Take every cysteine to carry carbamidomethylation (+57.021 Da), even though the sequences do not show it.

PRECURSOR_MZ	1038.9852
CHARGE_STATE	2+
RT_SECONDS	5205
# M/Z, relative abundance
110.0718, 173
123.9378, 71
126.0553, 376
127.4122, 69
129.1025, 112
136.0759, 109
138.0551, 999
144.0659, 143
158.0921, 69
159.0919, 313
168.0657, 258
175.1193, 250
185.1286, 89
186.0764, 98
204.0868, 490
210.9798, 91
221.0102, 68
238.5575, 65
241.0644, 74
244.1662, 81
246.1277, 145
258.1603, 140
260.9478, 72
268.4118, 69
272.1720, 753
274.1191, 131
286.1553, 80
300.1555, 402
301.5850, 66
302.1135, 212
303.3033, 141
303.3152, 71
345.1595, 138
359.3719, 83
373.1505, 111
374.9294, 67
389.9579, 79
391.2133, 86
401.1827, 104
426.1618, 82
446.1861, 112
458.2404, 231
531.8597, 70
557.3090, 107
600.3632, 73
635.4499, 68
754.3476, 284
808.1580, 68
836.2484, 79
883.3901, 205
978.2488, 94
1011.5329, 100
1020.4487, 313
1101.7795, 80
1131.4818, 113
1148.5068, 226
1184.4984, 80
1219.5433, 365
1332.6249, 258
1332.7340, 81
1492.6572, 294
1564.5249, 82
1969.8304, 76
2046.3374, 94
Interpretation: LADWVCLAQHESNYNTR
Estimated confidence: 99%
Close rivals: -
Modified residues: only the fixed ones | Elemental formula: C89H133N27O29S | Calculated mass: 2075.9483 Da | Backbone bonds with an ion: 10 of 16 | Measured neutral mass: 2075.956 Da
Interpreted peaks:
m/z 175.1193: y1
m/z 754.3476: y6
m/z 883.3901: y7
m/z 1020.4487: y8
m/z 1148.5068: y9
m/z 1219.5433: y10
m/z 1332.6249: y11
m/z 1492.6572: y12
m/z 185.1286: b2
m/z 300.1555: b3
m/z 158.0921: y1-NH3
m/z 1131.4818: y9-NH3
m/z 345.1595: internal CLA
m/z 373.1505: internal ADW
m/z 401.1827: internal DWV
m/z 446.1861: internal WVC
m/z 110.0718: Imm-H
m/z 136.0759: Imm-Y
m/z 159.0919: Imm-W

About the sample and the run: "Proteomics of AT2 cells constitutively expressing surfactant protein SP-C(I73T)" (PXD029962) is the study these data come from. This sample is of Mus musculus origin. Sample details: strain: C57BL/6J; material: isolated lung alveolar type 2 cells; genotype: Sftpc I73T knock-in with Emc3 deletion in AT2 cells (I73T/CreERT;Emc3 flox/flox). Proteins were digested with trypsin. Instrument: Q Exactive HF; fragmentation: HCD.